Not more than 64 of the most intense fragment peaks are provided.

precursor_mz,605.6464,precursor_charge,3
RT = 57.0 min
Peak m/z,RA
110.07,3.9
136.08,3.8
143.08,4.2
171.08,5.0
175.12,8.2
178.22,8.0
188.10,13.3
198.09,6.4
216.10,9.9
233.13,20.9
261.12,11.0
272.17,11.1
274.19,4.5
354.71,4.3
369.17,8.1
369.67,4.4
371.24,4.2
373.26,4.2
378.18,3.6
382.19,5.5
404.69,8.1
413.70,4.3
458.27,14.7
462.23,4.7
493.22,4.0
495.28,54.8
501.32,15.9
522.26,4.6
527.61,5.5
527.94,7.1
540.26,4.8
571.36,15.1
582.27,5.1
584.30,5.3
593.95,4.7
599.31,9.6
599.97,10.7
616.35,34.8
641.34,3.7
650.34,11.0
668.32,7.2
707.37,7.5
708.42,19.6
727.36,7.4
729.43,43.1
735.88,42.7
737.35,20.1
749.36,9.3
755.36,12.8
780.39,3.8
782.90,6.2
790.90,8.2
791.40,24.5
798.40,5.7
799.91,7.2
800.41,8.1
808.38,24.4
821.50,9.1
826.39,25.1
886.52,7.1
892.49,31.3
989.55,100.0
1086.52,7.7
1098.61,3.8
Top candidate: MLHGTQSAPYIDQVVR
Est. probability: 99%
Molecular formula: C79H127N23O24S
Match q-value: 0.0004
From protein: Neuroendocrine convertase 2 (Pcsk2, P21661)
Position in protein: 589-604
Taxon: Mus musculus
Measured neutral mass: 1813.917 Da
Residues the ladder does not order: M1-H3, G4-T5
Fragment assignments:
- 110.07: Imm-H
- 136.08: Imm-Y
- 175.12: y1
- 188.10: internal QS-CO
- 198.09: internal QS-H2O
- 216.10: internal QS
- 233.13: internal PY-CO
- 261.12: internal PY
- 274.19: y2
- 369.17: b7-H2O²⁺
- 369.67: b7-NH3²⁺
- 373.26: y3
- 378.18: b7²⁺
- 382.19: b3
- 404.69: b8-H2O²⁺
- 413.70: b8²⁺
- 462.23: b9²⁺
- 495.28: y8²⁺
- 501.32: y4
- 522.26: b5-H2O
- 540.26: b5
- 599.31: y5-NH3
- 599.97: precursor-NH3³⁺
- 616.35: y5
- 668.32: b6
- 729.43: y6
- 737.35: b7-H2O
- 755.36: b7
- 798.40: a8
- 808.38: b8-H2O
- 826.39: b8
- 892.49: y7
- 989.55: y8
- 1086.52: b10

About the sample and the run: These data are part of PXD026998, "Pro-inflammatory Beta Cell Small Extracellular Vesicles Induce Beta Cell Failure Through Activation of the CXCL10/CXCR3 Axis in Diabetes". Organism: Mus musculus. Sample details: strain: MIN6; material: small extracellular vesicles from beta cells. Peptides were produced with trypsin as the protease. Tandem mass spectra were obtained on Orbitrap Fusion Lumos by means of HCD fragmentation.